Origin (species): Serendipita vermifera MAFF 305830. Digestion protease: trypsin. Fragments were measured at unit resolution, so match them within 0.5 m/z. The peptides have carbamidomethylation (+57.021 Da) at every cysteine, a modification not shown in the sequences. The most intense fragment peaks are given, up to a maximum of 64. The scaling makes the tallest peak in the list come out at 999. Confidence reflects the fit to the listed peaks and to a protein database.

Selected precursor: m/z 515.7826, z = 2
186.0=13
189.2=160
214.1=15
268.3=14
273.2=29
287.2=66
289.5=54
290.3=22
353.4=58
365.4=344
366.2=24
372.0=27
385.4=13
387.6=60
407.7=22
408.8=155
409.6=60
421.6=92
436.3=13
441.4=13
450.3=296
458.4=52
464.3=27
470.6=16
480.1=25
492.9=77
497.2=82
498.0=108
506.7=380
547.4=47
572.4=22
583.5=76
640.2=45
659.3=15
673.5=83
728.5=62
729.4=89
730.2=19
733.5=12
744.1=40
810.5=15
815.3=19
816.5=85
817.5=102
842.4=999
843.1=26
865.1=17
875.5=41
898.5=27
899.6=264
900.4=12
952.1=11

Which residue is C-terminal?
L/I = leucine or isoleucine.

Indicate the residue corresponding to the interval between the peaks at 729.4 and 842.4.
The residue matching the gap of 113.0 is leucine or isoleucine (L/I), residue mass 113.1.

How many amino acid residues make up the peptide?
10 residues.

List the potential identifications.
RGSVEEAIGI (90%)

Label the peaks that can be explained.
{"y2": 189.2, "a3": 273.2, "b7^2": 365.4, "b9^2": 450.3, "prec-18^2": 506.7, "b7": 729.4, "y8": 817.5, "b8": 842.4, "b9": 899.6}